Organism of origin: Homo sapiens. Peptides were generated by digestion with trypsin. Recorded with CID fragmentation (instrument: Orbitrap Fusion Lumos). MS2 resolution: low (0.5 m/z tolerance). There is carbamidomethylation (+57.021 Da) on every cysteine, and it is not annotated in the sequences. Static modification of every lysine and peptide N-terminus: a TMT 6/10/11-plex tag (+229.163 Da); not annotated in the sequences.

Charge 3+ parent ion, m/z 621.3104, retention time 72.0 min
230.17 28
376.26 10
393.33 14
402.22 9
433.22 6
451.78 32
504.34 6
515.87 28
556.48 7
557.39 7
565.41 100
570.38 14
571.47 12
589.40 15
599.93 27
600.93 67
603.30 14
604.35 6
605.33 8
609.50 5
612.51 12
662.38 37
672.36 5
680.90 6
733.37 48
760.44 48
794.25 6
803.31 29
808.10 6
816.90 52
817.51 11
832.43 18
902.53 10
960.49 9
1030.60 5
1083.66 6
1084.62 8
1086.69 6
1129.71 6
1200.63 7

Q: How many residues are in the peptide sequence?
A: It contains 16 residues.

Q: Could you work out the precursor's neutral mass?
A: 1860.909 Da, calculated as (m/z − 1.00728) × 3.

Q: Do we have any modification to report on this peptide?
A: Yes. The peptide carries the following: oxidation on M13.

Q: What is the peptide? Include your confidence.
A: {"ESTGAQVQVAGDM[+15.9949]LPN": "secure"}

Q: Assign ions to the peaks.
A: y2 (230.17); b6 2+ (402.22); b7 2+ (451.78); b8 2+ (515.87); b9-H2O 2+ (556.48); b9 2+ (565.41); b10 2+ (600.93); y5 (605.33); y6 (662.38); y7 (733.37); b13 2+ (760.44); b6 (803.31); b14-H2O 2+ (808.10); b14 2+ (816.90); y8 (832.43); b7 (902.53); y9 (960.49); b8 (1030.60); b9 (1129.71); b10 (1200.63)

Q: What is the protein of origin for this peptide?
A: Poly(rC)-binding protein 1 (PCBP1, Q15365), residues 125 to 140; the same sequence is also encoded elsewhere (other genes: 2).